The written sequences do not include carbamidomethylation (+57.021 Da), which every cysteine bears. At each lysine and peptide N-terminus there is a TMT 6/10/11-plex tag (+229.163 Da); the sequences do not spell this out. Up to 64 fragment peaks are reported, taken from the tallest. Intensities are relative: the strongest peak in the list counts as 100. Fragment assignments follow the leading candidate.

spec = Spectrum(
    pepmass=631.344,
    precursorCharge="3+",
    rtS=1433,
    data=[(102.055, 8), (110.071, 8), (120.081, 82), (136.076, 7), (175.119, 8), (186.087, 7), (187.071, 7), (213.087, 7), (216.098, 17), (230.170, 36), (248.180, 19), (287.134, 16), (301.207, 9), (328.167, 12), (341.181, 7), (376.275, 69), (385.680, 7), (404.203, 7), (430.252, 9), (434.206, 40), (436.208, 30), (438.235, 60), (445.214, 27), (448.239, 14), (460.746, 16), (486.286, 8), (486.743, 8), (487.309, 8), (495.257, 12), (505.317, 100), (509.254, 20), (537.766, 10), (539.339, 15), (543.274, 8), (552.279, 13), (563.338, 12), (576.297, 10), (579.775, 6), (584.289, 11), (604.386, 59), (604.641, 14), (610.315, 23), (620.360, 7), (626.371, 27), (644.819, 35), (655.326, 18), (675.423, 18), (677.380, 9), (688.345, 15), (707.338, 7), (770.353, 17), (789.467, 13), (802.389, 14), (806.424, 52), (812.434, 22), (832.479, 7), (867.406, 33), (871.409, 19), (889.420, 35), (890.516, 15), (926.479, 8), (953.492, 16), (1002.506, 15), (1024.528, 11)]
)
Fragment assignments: y1 +K = 376.275; y2 +E = 505.317; y3 +V = 604.386; y4 +A = 675.423; y5 +N = 789.467; y6 +T = 890.516; b2 +QQ = 486.286; b4 +SD = 688.345; b5 +N = 802.389; b6 +S = 889.420; b7 +I = 1002.506; y2-H2O = 487.309; b6-H2O = 871.409; int TNA = 287.134; Imm-E = 102.055; intact tag = 230.170
Proposed sequence: QQSDNSITNAVEK
Estimated confidence: 99%
Elemental formula: C73[13C]8H136N20[15N]2O29 | Monoisotopic mass: 1891.0053 Da | Bonds covered: 10 of 12 | Neutral mass: 1891.010 Da | Order not fixed by the main ion series: Q1-Q2, S3-D4

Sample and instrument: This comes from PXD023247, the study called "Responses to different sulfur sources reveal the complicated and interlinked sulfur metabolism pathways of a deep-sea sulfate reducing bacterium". The sample was obtained from Oceanidesulfovibrio marinus. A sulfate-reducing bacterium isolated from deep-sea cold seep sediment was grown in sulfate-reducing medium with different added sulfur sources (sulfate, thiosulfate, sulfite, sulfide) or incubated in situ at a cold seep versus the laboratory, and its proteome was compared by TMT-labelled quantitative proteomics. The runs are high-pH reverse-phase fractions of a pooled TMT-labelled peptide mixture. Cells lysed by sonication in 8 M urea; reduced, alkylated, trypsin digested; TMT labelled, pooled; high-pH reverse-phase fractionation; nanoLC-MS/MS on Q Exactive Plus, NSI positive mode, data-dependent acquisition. Experimental condition: run type: fraction series; strain: CS1; material: cells. Peptides were generated by digestion with trypsin. These are HCD spectra acquired on Q Exactive Plus.